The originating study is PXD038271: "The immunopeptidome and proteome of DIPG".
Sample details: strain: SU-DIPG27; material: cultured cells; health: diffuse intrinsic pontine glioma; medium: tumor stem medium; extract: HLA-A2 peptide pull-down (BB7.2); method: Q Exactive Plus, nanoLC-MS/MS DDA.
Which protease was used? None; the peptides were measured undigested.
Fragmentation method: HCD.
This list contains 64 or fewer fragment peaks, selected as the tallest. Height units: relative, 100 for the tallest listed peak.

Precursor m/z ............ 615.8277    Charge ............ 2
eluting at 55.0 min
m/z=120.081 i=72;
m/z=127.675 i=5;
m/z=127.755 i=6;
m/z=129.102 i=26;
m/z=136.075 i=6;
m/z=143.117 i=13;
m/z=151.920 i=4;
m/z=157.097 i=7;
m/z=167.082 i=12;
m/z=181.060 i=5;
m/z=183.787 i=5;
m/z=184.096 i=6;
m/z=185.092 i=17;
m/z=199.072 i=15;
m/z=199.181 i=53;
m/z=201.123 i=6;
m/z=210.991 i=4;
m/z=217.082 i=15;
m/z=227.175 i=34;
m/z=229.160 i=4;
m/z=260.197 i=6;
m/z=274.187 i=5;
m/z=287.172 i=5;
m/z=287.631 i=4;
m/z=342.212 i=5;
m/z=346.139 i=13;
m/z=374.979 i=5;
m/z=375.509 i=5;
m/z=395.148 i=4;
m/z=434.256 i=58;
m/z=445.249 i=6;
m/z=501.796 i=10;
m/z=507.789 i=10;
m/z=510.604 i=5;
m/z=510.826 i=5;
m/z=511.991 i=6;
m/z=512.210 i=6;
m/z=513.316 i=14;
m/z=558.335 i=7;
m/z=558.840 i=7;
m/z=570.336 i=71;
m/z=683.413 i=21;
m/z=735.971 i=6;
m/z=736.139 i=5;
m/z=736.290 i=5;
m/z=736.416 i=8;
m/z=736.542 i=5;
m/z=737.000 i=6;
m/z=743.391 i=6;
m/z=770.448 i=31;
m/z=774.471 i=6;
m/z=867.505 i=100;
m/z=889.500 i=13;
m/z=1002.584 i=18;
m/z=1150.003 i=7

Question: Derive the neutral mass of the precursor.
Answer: 1229.641 Da, from (m/z − 1.00728) × 2.

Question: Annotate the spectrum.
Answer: 120.081 -> imm F; 157.097 -> PS-CO internal; 167.082 -> PS-H2O internal; 185.092 -> PS internal; 199.072 -> b2-H2O; 201.123 -> SI internal; 217.082 -> b2; 342.212 -> y6++; 346.139 -> b3-H2O; 434.256 -> y8++; 507.789 -> y9++; 513.316 -> y4; 570.336 -> y5; 683.413 -> y6; 770.448 -> y7; 867.505 -> y8

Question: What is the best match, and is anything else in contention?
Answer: ESFPSIGPQRL (99%)

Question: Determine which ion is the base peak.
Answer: The peak at m/z 867.505 is the ion y8, which here means the last 8 residues (PSIGPQRL), charge 1+.

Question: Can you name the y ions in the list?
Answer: y4, y5, y6, y7, y8 and y9.

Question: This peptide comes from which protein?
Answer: Calcineurin-binding protein cabin-1 (CABIN1, Q9Y6J0), residues 446 to 456.